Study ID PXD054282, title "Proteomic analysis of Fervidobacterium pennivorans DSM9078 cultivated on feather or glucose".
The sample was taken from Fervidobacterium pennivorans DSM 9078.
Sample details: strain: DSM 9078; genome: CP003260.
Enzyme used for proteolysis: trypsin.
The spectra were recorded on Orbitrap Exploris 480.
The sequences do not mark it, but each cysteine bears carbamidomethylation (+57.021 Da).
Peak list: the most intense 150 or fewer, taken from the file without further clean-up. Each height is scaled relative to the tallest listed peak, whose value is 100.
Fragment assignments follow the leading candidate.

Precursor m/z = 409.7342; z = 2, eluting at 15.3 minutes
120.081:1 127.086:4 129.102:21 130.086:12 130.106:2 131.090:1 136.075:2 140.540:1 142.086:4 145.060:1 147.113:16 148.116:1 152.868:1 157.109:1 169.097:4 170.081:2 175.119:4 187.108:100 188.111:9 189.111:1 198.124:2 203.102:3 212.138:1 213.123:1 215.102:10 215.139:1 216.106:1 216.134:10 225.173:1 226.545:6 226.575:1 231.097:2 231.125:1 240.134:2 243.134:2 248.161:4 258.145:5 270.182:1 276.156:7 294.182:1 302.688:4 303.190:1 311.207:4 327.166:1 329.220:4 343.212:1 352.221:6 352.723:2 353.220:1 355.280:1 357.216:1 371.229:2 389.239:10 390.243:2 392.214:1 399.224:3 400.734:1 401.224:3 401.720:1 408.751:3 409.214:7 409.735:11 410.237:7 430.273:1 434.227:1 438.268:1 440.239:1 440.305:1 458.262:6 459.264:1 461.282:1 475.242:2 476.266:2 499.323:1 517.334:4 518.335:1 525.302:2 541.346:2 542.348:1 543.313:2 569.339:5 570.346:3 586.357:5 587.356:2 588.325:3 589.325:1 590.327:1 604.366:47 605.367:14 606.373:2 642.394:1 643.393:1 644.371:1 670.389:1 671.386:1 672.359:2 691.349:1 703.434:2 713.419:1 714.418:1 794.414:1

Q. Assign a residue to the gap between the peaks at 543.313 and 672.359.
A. Here the gap is 129.046, a match for glutamate (E) with its residue mass of 129.043.

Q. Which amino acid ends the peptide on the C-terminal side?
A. It is lysine (K).

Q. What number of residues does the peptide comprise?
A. 7 residues.

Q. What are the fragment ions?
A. 147.113 [y1 +K], 276.156 [y2 +E], 389.239 [y3 +L], 517.334 [y4 +K], 604.366 [y5 +S], 302.688 [y5^2], 703.434 [y6 +V], 352.221 [y6^2], 215.102 [b2 +DV], 543.313 [b5 +SKL], 672.359 [b6 +E], 129.102 [y1-H2O], 130.086 [y1-NH3], 258.145 [y2-H2O], 371.229 [y3-H2O], 499.323 [y4-H2O], 586.357 [y5-H2O], 343.212 [y6-H2O^2], 525.302 [b5-H2O], 187.108 [a2], 401.224 [precursor-NH3^2], 409.735 [precursor^2], 198.124 [int SK-H2O], 215.139 [int LE-CO], 216.134 [int SK], 243.134 [int LE], 311.207 [int SKL-H2O], 329.220 [int SKL], 458.262 [int SKLE], 130.106 [y1-H2O isotope], 131.090 [y1-NH3 isotope], 148.116 [y1 isotope], 188.111 [a2 isotope], 216.106 [b2 isotope], 303.190 [y5^2 isotope], 352.723 [y6^2 isotope], 390.243 [y3 isotope], 410.237 [precursor^2 isotope], 459.264 [int SKLE isotope], 518.335 [y4 isotope], 587.356 [y5-H2O isotope], 605.367 [y5 isotope], 606.373 [y5 2nd isotope]

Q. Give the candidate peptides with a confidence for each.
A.
* DVSKLEK [99%]

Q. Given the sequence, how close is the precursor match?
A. The calculated m/z comes out at 409.7345, for an error of -0.8 ppm.

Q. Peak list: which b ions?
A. b2, b5 and b6.